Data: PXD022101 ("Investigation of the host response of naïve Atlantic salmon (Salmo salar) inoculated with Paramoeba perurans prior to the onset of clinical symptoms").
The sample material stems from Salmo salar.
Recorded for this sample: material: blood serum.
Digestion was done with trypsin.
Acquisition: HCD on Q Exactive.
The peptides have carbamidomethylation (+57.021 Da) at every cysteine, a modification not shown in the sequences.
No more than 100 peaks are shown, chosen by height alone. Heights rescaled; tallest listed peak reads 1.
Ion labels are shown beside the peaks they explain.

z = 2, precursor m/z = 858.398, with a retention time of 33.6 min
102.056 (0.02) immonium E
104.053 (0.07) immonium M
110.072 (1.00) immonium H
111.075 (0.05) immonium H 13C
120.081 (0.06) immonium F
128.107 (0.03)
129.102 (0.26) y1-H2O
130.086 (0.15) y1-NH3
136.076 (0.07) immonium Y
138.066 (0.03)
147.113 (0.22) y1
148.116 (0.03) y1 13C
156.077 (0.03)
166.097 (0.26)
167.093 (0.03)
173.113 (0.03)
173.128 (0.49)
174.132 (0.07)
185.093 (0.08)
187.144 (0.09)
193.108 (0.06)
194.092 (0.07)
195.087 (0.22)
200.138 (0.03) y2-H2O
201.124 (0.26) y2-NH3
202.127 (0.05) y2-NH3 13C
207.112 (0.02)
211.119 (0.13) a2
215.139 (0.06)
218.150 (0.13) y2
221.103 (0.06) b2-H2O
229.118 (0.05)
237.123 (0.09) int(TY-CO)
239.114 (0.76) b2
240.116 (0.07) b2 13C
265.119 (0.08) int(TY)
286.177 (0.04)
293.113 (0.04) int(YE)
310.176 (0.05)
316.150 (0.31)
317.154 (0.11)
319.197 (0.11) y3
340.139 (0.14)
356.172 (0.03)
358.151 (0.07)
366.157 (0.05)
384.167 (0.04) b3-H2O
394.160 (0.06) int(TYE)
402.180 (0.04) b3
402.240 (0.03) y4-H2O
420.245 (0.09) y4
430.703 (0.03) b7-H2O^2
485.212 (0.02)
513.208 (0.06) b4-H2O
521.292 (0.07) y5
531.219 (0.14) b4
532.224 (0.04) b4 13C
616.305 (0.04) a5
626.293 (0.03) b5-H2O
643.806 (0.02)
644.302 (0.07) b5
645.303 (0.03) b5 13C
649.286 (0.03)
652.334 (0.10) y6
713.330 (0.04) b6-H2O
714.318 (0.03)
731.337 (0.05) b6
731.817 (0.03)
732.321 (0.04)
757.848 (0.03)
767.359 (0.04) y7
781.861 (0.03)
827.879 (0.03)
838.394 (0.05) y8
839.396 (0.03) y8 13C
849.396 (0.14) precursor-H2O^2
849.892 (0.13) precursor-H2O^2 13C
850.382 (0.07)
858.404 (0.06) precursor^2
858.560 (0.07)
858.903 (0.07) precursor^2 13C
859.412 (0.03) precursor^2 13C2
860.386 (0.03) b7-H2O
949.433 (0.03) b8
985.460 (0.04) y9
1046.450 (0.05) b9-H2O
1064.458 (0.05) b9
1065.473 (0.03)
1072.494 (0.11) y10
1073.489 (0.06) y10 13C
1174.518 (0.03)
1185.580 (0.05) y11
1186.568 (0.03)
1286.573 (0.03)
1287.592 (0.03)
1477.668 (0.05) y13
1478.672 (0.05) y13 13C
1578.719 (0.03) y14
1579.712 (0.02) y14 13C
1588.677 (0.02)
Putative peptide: HTYEISFADMTTTAK (secure)
Elemental formula: C75H114N18O26S
Intensity explained: 66%
Cleavages seen: 14 of 14
From protein: Apolipoprotein B-100 (LOC106571178, A0A1S3M854)
Taxon: Salmo salar
Stretches of unproven order: none